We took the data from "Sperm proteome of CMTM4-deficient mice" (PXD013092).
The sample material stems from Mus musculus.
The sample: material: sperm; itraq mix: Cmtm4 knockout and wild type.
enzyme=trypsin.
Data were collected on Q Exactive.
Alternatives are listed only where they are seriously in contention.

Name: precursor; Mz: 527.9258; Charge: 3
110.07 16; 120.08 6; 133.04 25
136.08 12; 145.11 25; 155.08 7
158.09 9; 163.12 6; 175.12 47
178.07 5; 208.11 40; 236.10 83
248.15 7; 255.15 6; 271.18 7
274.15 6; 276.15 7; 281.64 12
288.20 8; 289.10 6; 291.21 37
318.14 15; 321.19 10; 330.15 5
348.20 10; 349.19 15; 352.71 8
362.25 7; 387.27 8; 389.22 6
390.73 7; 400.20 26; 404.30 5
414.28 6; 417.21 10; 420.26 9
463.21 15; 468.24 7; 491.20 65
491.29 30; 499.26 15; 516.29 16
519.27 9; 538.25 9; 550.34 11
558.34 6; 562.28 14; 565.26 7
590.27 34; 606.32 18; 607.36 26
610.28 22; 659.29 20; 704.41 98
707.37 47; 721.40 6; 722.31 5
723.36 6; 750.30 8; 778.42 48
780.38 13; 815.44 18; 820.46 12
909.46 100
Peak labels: 133.04 (imm(C(cam))), 136.08 (imm(Y)), 145.11 (tag ion), 158.09 (y1-NH3+), 175.12 (y1+), 271.18 (y2-NH3+), 274.15 (b1+), 288.20 (y2+), 318.14 (internal-PGY), 352.71 (y6++), 387.27 (y3+), 417.21 (internal-PGYV), 463.21 (a3+), 491.20 (b3+), 550.34 (y4+), 562.28 (a4+), 590.27 (b4+), 607.36 (y5+), 704.41 (y6+), 722.31 (a5+), 750.30 (b5+), 815.44 (y7-NH3+)
Candidate sequences:
1. [iTRAQ4plex]-EGC[Carbamidomethyl]VC[Carbamidomethyl]QPGYVLR	0.99
Formula: C64[13C]3H108N19[15N]O20S2; Calculated mass: 1580.7561 Da; Mass error: -0.3 ppm; Intensity explained: 39%; Bonds covered: 10 of 11